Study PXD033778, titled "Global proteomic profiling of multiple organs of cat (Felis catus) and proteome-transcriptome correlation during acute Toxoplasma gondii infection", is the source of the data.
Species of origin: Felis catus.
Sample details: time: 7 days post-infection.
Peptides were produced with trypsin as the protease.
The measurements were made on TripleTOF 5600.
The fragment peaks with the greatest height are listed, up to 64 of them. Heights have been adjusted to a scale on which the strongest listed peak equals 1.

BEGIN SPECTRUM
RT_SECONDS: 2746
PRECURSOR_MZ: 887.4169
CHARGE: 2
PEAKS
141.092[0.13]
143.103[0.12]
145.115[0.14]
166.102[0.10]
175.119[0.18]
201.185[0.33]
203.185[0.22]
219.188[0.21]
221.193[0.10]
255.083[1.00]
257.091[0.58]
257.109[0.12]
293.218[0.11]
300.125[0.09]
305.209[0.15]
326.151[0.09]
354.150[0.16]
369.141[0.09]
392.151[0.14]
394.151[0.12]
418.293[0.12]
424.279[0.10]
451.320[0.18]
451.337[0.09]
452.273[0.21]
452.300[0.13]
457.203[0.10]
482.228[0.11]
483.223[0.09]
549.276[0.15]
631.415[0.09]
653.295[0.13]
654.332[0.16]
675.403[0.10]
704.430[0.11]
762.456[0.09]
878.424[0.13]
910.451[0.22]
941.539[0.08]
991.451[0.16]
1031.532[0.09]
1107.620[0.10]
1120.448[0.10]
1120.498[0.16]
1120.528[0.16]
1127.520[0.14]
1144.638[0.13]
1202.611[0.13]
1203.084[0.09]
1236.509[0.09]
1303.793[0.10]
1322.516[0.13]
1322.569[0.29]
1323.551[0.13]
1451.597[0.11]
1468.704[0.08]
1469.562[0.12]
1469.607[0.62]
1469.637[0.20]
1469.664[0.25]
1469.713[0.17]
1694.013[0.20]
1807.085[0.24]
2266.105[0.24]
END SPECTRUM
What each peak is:
ion	m/z
y_1 +R	175.119
y_8	991.451
y_9 +E	1120.498
y_11 +SD	1322.569
b_1 +(+304.21)-F	452.273
b_3 +SD	654.332
b_8-H2O	1127.520
a_1	424.279
precursor-H2O²⁺	878.424
Likeliest peptide: (+304.21)-FSDEGGFTC(+57.02)FFR
How sure: strong
Other candidates: none in contention
PTMs: an iTRAQ 8-plex tag on the N-terminus and carbamidomethylation on C9
Formula: C74[13C]7H112N19[15N]O23S
Calculated monoisotopic mass: 1772.8135 Da
Explained intensity: 14%
Bonds covered: 4 of 11
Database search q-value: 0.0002
Organism: Felis catus
Measured neutral mass: 1772.819 Da